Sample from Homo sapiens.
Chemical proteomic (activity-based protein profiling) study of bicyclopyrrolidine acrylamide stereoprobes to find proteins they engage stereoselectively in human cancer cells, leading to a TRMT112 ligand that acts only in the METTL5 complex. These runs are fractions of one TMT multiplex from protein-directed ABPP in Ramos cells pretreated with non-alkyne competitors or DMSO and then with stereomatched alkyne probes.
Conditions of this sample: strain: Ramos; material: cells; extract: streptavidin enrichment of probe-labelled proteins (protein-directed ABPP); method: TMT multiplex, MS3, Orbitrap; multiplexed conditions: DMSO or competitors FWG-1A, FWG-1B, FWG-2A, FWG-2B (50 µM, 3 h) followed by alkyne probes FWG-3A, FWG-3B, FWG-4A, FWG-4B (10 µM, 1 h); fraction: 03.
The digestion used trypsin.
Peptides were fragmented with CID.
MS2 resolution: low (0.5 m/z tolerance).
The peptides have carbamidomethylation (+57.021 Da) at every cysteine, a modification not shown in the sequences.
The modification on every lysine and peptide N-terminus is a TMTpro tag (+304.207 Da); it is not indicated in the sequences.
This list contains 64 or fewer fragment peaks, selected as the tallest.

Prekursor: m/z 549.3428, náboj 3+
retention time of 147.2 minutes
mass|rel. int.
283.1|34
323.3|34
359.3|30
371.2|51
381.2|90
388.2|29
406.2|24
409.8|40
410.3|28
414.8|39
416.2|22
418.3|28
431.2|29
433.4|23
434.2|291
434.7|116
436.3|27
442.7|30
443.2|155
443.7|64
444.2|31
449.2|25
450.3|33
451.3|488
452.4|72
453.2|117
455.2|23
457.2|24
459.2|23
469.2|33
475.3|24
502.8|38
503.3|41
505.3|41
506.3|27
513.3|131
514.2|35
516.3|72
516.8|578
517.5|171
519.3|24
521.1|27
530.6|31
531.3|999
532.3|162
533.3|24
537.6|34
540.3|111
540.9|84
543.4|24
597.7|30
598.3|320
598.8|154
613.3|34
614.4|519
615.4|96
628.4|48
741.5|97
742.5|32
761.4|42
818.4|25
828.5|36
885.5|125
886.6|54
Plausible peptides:
#1 LPLISGFYK - firm, 99%
PTMs: only the fixed ones | Monoisotopic mass: 1645.0100 Da | Cleavages seen: 7 of 8 | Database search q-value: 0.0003
Ions assigned: y3^2 = 381.2 | y4^2 = 409.8 | b1 = 418.3 | y1-NH3 or b6-H2O^2 = 434.2 | b6^2 = 443.2 | y1 = 451.3 | y1 isotope = 452.4 | y5^2 = 453.2 | b7^2 = 516.8 | b8^2 = 598.3 | y2 = 614.4 | y2 isotope = 615.4 | b3 = 628.4 | b4 = 741.5 | b4 isotope = 742.5 | y3 = 761.4 | y4 = 818.4 | b5 = 828.5 | b6 = 885.5 | b6 isotope = 886.6